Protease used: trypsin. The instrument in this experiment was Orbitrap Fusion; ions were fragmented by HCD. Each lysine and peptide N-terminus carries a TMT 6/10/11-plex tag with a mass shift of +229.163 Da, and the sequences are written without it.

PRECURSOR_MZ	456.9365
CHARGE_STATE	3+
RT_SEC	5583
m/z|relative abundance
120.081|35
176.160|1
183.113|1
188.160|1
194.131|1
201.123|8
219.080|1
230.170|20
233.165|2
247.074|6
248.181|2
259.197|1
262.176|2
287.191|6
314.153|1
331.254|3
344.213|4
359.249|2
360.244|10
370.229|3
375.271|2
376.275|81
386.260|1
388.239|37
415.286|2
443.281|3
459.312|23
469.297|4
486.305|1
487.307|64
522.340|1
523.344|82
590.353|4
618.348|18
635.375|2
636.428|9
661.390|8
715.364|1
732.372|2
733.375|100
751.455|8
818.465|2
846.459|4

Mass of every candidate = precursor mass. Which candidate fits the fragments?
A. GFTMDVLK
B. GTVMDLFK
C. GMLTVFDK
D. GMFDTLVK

Best fit: B

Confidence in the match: 0.99
Assignments: 376.275 is y1+, 523.344 is y2+, 262.176 is y2++, 636.428 is y3+, 751.455 is y4+, 287.191 is b1+, 388.239 is b2+, 487.307 is b3+, 618.348 is b4+, 733.375 is b5+, 846.459 is b6+, 359.249 is y1-NH3+, 370.229 is b2-H2O+, 469.297 is b3-H2O+, 715.364 is b5-H2O+, 259.197 is a1+, 360.244 is a2+, 459.312 is a3+, 590.353 is a4+, 818.465 is a6+, 183.113 is internal TV-H2O, 201.123 is internal TV, 219.080 is internal MD-CO, 247.074 is internal MD, 120.081 is imm. F, 230.170 is tag ion